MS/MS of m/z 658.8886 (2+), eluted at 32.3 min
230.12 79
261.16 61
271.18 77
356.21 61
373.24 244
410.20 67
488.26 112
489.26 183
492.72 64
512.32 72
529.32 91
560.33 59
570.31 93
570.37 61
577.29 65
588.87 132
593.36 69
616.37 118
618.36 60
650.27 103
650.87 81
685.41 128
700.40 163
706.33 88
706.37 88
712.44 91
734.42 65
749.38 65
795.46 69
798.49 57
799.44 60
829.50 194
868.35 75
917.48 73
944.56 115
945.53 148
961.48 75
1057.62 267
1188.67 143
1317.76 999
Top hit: MKLDVIKLDGGK
Match probability: 90%
Modifications: none | Theoretical neutral mass: 1315.7534 Da | Precursor error: +7.0 ppm | Share of listed intensity explained: 26% | Cleavages seen: 5 of 11 | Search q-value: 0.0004 | Source protein: Large ribosomal subunit protein uL4 (rplD, B8H4D5) | Position in protein: 1-12
Fragment assignments:
- 488.26: b4+
- 489.26: y5+
- 529.32: y10++
- 570.31: b5-NH3+
- 593.36: y11++
- 700.40: b6+
- 712.44: y7-H2O+
- 829.50: y8+
- 1057.62: y10+

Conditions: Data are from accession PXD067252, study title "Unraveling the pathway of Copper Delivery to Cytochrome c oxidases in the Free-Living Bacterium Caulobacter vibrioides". Biological source: Caulobacter vibrioides NA1000. Peptides were generated by digestion with trypsin. Instrument = timsTOF Pro.